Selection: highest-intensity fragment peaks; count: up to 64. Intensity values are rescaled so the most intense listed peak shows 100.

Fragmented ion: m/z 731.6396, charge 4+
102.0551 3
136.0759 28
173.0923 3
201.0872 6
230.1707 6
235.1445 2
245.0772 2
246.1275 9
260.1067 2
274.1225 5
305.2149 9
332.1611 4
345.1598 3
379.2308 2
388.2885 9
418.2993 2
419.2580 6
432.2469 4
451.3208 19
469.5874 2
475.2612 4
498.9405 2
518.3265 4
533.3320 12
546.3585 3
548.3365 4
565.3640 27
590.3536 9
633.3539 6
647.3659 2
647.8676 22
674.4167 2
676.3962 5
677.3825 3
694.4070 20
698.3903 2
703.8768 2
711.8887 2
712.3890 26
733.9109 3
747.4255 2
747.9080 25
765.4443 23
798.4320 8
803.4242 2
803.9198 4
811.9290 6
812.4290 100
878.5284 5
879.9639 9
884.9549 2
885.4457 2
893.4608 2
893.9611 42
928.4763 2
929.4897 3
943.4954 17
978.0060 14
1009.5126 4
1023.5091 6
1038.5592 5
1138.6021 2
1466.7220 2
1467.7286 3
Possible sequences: {"(tmtpro)-NVDK(tmtpro)NDEAEYVC(cam)IAENK(tmtpro)": "confident"}
Modifications: a TMTpro tag on the N-terminus, a TMTpro tag on K4, carbamidomethylation on C12 and a TMTpro tag on K17
Elemental formula: C107[13C]21H206N26[15N]6O42S
Calculated monoisotopic mass: 2922.5215 Da
Precursor mass error: +2.7 ppm
Explained intensity: 81%
Cleavages seen: 16 of 16
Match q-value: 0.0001
Neutral mass: 2922.529 Da
Order not fixed by the main ion series: none
Assigned peaks: 812.4290 b9++; 893.9611 b10++; 136.0759 imm(Y); 565.3640 y2; 712.3890 b7++; 747.9080 b8++; 765.4443 y4; 647.8676 b6++; 694.4070 y3; 451.3208 y1; 943.4954 b11++; 533.3320 b4++; 246.1275 internal C(cam)I-CO; 305.2149 whole tag; 590.3536 b5++; 633.3539 b3; 1023.5091 b12++; 201.0872 internal EA; 419.2580 b1; 878.5284 y5; 1038.5592 y6; 274.1225 internal C(cam)I; 676.3962 y3-H2O; 518.3265 b2; 803.9198 b9-NH3++; 548.3365 y2-NH3; 677.3825 y3-NH3; 102.0551 imm(E); 345.1598 internal C(cam)IA; 173.0923 internal EA-CO; 885.4457 b10-NH3++; 245.0772 internal DE; 260.1067 internal VC(cam); 803.4242 b9-H2O++; 884.9549 b10-H2O++; 703.8768 b7-NH3++

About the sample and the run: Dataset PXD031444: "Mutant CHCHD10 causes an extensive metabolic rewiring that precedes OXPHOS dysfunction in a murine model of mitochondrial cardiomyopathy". This one is from Mus musculus. Recorded for this sample: material: heart. The digestion used trypsin. Instrument used: Orbitrap Fusion Lumos. Fragmentation used: HCD.